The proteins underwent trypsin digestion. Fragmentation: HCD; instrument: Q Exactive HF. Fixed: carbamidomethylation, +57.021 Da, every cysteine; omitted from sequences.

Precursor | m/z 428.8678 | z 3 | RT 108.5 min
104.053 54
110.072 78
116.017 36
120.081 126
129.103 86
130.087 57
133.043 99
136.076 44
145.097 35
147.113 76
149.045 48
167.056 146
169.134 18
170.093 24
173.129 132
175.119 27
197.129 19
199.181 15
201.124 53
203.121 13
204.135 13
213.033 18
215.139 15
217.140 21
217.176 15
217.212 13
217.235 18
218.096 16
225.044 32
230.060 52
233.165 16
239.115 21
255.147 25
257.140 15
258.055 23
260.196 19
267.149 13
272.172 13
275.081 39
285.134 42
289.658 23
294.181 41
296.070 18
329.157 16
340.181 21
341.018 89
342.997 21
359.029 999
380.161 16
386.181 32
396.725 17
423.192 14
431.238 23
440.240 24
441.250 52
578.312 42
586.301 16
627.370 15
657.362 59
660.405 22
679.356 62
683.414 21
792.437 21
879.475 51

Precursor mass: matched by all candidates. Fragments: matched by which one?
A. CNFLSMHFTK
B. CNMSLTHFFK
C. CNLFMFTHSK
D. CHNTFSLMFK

The answer is B, CNMSLTHFFK.

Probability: 0.99
Ions assigned: y1 147.113, y2 294.181, y3 441.250, y4 578.312, y4²⁺ 289.658, y5 679.356, y5²⁺ 340.181, y6 792.437, y6²⁺ 396.725, y7 879.475, y7²⁺ 440.240, b2 275.081, y1-H2O 129.103, y1-NH3 130.087, y7-H2O²⁺ 431.238, b2-NH3 258.055, a1 133.043, prec-NH3³⁺ 423.192, THF internal 386.181, immonium M 104.053, immonium H 110.072, immonium F 120.081